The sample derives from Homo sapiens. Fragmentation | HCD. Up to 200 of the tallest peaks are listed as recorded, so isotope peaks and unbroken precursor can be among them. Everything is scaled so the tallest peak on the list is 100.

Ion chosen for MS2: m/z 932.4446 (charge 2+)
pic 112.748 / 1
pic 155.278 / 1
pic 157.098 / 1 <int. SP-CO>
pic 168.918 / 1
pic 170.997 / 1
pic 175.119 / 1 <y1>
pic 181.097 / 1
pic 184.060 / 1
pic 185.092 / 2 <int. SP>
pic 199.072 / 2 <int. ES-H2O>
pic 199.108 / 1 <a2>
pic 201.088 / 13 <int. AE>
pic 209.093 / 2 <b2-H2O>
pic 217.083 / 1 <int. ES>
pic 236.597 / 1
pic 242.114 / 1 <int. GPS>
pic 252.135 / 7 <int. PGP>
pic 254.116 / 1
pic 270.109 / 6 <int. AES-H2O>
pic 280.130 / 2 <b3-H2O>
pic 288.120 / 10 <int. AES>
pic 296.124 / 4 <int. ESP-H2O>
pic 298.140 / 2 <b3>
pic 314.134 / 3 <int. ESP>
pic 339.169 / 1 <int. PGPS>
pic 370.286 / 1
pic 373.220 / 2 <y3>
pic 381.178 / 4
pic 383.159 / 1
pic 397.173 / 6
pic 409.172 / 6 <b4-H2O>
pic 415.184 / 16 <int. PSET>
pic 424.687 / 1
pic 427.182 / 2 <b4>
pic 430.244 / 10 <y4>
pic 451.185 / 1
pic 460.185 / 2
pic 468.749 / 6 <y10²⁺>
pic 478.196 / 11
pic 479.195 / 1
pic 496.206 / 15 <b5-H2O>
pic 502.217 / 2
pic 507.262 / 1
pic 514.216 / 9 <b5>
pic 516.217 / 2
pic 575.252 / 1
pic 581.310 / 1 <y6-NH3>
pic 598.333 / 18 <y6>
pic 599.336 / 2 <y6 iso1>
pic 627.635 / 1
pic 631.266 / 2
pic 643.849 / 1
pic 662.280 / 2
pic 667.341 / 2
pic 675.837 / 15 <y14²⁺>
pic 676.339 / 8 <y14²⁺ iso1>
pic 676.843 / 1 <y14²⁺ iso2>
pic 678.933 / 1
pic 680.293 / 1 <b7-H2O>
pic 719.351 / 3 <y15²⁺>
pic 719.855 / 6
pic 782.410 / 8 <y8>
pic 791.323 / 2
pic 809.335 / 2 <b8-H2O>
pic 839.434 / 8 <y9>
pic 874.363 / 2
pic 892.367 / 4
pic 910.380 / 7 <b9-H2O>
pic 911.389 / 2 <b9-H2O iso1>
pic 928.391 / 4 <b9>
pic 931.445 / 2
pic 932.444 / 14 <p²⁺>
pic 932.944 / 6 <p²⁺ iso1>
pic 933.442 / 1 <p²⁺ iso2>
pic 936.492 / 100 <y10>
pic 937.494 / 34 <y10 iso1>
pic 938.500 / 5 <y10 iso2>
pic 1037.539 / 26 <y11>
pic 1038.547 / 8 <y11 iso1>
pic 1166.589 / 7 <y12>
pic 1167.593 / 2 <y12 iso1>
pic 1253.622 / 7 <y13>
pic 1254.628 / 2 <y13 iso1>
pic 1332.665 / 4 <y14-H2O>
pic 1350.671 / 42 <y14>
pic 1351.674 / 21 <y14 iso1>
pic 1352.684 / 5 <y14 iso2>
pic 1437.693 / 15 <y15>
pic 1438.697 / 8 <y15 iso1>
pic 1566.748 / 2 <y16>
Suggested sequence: EPAESPSETPGPSPAGPTR
Assignment confidence: 99%
Theoretical neutral mass: 1862.8646 Da | Precursor error: +5.4 ppm | Cleavages seen: 13 of 18 | Residues whose order the peaks leave open: E1-A3, P12-S13, P14-A15, P17-T18